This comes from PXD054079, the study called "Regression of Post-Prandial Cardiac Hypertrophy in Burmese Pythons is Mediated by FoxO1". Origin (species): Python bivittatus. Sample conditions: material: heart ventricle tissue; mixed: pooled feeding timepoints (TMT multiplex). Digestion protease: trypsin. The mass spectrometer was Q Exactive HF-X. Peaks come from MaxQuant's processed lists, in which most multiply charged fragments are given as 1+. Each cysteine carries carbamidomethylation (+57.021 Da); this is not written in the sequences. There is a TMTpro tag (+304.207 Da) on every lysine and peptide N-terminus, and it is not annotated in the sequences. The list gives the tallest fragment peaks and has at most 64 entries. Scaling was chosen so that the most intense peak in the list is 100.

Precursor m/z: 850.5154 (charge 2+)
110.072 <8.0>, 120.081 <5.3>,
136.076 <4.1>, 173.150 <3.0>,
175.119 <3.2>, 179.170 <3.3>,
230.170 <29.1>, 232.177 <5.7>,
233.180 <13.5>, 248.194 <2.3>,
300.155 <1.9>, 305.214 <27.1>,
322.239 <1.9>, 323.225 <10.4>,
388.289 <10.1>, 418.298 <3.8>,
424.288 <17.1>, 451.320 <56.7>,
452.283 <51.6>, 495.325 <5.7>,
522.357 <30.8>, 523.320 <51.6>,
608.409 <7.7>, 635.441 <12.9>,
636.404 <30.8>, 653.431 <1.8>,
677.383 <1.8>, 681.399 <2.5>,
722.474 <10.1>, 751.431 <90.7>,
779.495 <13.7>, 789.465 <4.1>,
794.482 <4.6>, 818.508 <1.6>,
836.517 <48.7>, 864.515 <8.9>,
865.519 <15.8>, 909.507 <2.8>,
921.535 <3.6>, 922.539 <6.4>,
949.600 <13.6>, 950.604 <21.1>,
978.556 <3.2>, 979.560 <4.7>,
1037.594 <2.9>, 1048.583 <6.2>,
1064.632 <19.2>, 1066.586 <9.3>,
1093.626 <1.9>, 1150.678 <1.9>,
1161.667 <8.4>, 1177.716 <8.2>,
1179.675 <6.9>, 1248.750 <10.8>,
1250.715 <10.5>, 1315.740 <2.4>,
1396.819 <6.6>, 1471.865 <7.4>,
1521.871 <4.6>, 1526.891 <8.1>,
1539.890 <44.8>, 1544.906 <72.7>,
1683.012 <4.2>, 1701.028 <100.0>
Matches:
  FAIDIGGSLAK, probability 0.99
Mods: only the fixed ones
Calculated mass: 1699.0166 Da
Precursor mass error: -0.2 ppm
Matched intensity: 53%
Protein match: 4'-phosphopantetheine phosphatase (PANK4, A0A9F2KVL7)
Position in protein: 34-44
Precursor neutral mass: 1699.016 Da
Ion assignments:
751.43	b4
451.32	y1
523.32	b2
452.28	b1
836.52	y6
522.36	y2
636.40	b3
305.21	intact tag
1064.63	y8
424.29	a1
779.50	y5
949.60	y7
635.44	y3
1248.75	y10
722.47	y4
864.52	b5
1177.72	y9
608.41	a3
495.33	a2
120.08	imm(F)
921.54	b6
978.56	b7
300.16	int. AID
818.51	y6-H2O